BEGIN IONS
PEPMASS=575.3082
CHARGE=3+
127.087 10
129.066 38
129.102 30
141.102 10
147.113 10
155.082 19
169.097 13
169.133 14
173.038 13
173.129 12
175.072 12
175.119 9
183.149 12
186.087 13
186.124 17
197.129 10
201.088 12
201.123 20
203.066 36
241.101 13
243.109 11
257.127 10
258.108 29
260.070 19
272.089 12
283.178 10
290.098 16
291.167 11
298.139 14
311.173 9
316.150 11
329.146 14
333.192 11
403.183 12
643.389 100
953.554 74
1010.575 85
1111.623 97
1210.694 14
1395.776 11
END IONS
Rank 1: GAEAANVTGPGGVPVKGSR
How sure: 99%
Calculated mass: 1722.9013 Da; Precursor error: +0.9 ppm; Cleavages seen: 9 of 18; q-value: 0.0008; From protein: Y box protein 2 (Ybx2, B2RUF0); Species: Mus musculus; Observed mass: 1722.903 Da
Peak labels:
ion	m/z
y6	643.389
y12	1111.623
y11	1010.575
y10	953.554
b2	129.066
b3	258.108
internal-VT	201.123
internal-GP	155.082
internal-KG	186.124
y13	1210.694
internal-VP-28	169.133
b4	329.146
internal-AN	186.087
internal-AE	201.088
internal-VT-28	173.129
y15	1395.776
internal-GP-28	127.087
internal-VP	197.129
internal-AAN	257.127
y1	175.119
internal-PGGV	311.173

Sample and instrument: In terms of species, the sample is from Mus musculus. The proteins had been digested by trypsin. Acquired on Q Exactive. The peak lists were processed by MaxQuant, which moves fragments of known charge to their 1+ m/z.